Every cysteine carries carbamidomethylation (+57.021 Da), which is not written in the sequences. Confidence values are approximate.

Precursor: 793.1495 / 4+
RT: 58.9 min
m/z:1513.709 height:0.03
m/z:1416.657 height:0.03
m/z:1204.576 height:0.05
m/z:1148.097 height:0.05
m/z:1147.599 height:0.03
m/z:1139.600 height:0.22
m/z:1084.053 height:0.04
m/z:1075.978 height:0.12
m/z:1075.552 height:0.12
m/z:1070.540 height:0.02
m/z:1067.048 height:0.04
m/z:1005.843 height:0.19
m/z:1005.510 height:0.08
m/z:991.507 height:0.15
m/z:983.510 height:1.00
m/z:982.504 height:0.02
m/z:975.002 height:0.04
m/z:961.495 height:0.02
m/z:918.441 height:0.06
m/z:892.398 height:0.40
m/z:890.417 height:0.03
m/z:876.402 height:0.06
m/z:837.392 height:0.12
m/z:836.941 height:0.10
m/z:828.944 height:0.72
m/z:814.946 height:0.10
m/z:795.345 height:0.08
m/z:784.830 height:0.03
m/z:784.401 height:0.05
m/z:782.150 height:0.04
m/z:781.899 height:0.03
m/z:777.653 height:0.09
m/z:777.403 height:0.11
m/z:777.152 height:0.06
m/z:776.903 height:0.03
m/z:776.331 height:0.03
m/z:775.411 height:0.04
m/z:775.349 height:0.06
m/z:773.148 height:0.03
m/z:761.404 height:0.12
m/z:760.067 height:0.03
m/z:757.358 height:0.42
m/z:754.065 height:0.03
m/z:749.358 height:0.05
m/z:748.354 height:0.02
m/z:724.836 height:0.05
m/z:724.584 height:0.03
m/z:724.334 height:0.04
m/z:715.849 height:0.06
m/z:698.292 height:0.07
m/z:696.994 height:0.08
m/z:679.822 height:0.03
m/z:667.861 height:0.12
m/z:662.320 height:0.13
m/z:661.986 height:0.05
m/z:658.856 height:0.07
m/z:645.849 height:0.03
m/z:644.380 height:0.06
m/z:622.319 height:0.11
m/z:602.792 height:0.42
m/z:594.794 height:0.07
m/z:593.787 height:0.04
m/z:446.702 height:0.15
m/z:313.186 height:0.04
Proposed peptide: GRRPTTPAPTPTTPPQPPDPSKPPPGPM(diox)QH
Conf.: 35%
Peak annotations:
m/z:1513.709 height:0.03 annotation:y14
m/z:1416.657 height:0.03 annotation:y13
m/z:1204.576 height:0.05 annotation:y11
m/z:1148.097 height:0.05 annotation:?
m/z:1147.599 height:0.03 annotation:?
m/z:1139.600 height:0.22 annotation:b22(2+)
m/z:1084.053 height:0.04 annotation:?
m/z:1075.978 height:0.12 annotation:?
m/z:1075.552 height:0.12 annotation:b21(2+)
m/z:1070.540 height:0.02 annotation:?
m/z:1067.048 height:0.04 annotation:b21-17(2+)
m/z:1005.843 height:0.19 annotation:b29(3+) iso1
m/z:1005.510 height:0.08 annotation:b29(3+)
m/z:991.507 height:0.15 annotation:?
m/z:983.510 height:1.00 annotation:b19(2+)
m/z:982.504 height:0.02 annotation:?
m/z:975.002 height:0.04 annotation:b19-17(2+)
m/z:961.495 height:0.02 annotation:?
m/z:918.441 height:0.06 annotation:y17(2+)
m/z:892.398 height:0.40 annotation:y8
m/z:890.417 height:0.03 annotation:?
m/z:876.402 height:0.06 annotation:?
m/z:837.392 height:0.12 annotation:?
m/z:836.941 height:0.10 annotation:?
m/z:828.944 height:0.72 annotation:b16(2+)
m/z:814.946 height:0.10 annotation:?
m/z:795.345 height:0.08 annotation:y7
m/z:784.830 height:0.03 annotation:?
m/z:784.401 height:0.05 annotation:?
m/z:782.150 height:0.04 annotation:?
m/z:781.899 height:0.03 annotation:?
m/z:777.653 height:0.09 annotation:?
m/z:777.403 height:0.11 annotation:?
m/z:777.152 height:0.06 annotation:?
m/z:776.903 height:0.03 annotation:?
m/z:776.331 height:0.03 annotation:?
m/z:775.411 height:0.04 annotation:?
m/z:775.349 height:0.06 annotation:?
m/z:773.148 height:0.03 annotation:?
m/z:761.404 height:0.12 annotation:?
m/z:760.067 height:0.03 annotation:b22(3+)
m/z:757.358 height:0.42 annotation:y14(2+)
m/z:754.065 height:0.03 annotation:?
m/z:749.358 height:0.05 annotation:?
m/z:748.354 height:0.02 annotation:y14-18(2+)
m/z:724.836 height:0.05 annotation:?
m/z:724.584 height:0.03 annotation:?
m/z:724.334 height:0.04 annotation:?
m/z:715.849 height:0.06 annotation:?
m/z:698.292 height:0.07 annotation:y6
m/z:696.994 height:0.08 annotation:?
m/z:679.822 height:0.03 annotation:?
m/z:667.861 height:0.12 annotation:b13(2+)
m/z:662.320 height:0.13 annotation:?
m/z:661.986 height:0.05 annotation:?
m/z:658.856 height:0.07 annotation:b13-18(2+)
m/z:645.849 height:0.03 annotation:?
m/z:644.380 height:0.06 annotation:?
m/z:622.319 height:0.11 annotation:int. PTTPPQ
m/z:602.792 height:0.42 annotation:y11(2+)
m/z:594.794 height:0.07 annotation:?
m/z:593.787 height:0.04 annotation:y11-18(2+)
m/z:446.702 height:0.15 annotation:y8(2+)
m/z:313.186 height:0.04 annotation:int. PSK

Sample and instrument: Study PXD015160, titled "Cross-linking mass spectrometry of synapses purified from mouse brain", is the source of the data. The sample under study is from Mus musculus. Recorded for this sample: material: hippocampal synaptosomes; treatment: DSSO cross-linking. The digestion used trypsin. MS/MS on LTQ Orbitrap, fragmentation by CID.